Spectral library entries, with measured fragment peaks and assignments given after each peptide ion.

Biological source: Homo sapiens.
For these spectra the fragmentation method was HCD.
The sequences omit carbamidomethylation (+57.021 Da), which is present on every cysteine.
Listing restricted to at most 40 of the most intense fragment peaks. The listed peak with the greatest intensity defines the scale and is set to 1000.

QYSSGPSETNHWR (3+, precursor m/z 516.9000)
productMz = 110.072 | y = 169 | annotation = imm(H); productMz = 127.087 | y = 141; productMz = 129.066 | y = 122; productMz = 129.103 | y = 168; productMz = 136.076 | y = 653 | annotation = imm(Y);
productMz = 157.061 | y = 136; productMz = 175.119 | y = 310 | annotation = y_1+; productMz = 202.087 | y = 153; productMz = 224.103 | y = 126; productMz = 239.090 | y = 146;
productMz = 246.124 | y = 428; productMz = 247.107 | y = 1000; productMz = 264.135 | y = 368 | annotation = a_2+; productMz = 274.119 | y = 168 | annotation = b_2-H2O+; productMz = 275.103 | y = 187 | annotation = b_2-NH3+;
productMz = 342.830 | y = 134; productMz = 361.198 | y = 490 | annotation = y_2+; productMz = 362.135 | y = 146 | annotation = b_3-NH3+; productMz = 465.214 | y = 225 | annotation = y_7++; productMz = 487.197 | y = 150;
productMz = 498.259 | y = 356 | annotation = y_3+; productMz = 499.549 | y = 128; productMz = 504.893 | y = 143; productMz = 505.211 | y = 470; productMz = 510.896 | y = 556 | annotation = parent-H2O+++;
productMz = 513.742 | y = 856 | annotation = y_8++; productMz = 533.246 | y = 170 | annotation = y_9-H2O++; productMz = 533.742 | y = 172 | annotation = y_9-NH3++; productMz = 542.252 | y = 968 | annotation = y_9++; productMz = 577.264 | y = 117;
productMz = 585.768 | y = 349 | annotation = y_10++; productMz = 612.301 | y = 388 | annotation = y_4+; productMz = 620.281 | y = 148 | annotation = y_11-H2O++; productMz = 629.284 | y = 376 | annotation = y_11++; productMz = 689.287 | y = 148 | annotation = b_7-H2O+;
productMz = 713.348 | y = 878 | annotation = y_5+; productMz = 842.392 | y = 370 | annotation = y_6+; productMz = 912.409 | y = 135; productMz = 929.420 | y = 558 | annotation = y_7+; productMz = 1026.476 | y = 179 | annotation = y_8+
Chance of being right: 99%